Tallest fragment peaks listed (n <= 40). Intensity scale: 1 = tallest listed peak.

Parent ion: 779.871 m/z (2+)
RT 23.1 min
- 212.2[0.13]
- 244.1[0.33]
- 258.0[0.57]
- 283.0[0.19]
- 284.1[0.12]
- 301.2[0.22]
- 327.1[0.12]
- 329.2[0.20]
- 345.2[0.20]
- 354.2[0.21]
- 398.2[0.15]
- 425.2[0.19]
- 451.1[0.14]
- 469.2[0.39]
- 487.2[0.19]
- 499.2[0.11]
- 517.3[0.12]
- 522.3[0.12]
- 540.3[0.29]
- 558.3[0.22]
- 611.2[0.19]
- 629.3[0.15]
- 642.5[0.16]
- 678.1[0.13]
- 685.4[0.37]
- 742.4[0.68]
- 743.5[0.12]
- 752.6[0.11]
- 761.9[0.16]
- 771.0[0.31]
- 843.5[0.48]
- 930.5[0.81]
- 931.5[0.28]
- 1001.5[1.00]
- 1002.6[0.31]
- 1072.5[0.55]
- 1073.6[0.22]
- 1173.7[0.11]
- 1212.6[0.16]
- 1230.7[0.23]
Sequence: ADAAGTAASTGPAGDTPK
Confidence: 99%
Calculated monoisotopic mass: 1557.7271 Da; Cleavages seen: 12 of 17; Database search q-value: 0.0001; Observed mass: 1557.727 Da
What each peak is:
y2 244.1
b3 258.0
a4 301.2
b4 329.2
y3 345.2
b6-H2O 469.2
b6 487.2
y5-H2O 499.2
y5 517.3
b7-H2O 540.3
b7 558.3
b8-H2O 611.2
b8 629.3
y15-H2O++ 642.5
y16-H2O++ 678.1
y7 685.4
y8 742.4
y8 isotope 743.5
prec-H2O++ 771.0
y9 843.5
y10 930.5
y10 isotope 931.5
y11 1001.5
y11 isotope 1002.6
y12 1072.5
y12 isotope 1073.6
y13 1173.7
y14-H2O 1212.6
y14 1230.7

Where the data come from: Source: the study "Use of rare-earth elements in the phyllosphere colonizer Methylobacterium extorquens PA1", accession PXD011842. Organism(s): Methylorubrum extorquens PA1. Conditions of this sample: strain: PA1; material: bacterial cells; setting: in planta (Arabidopsis thaliana phyllosphere). Cleaved with trypsin. The fragmentation method was HCD, and the measurements were made on Orbitrap Fusion. Fragment masses are of low resolution, good to about 0.5 m/z.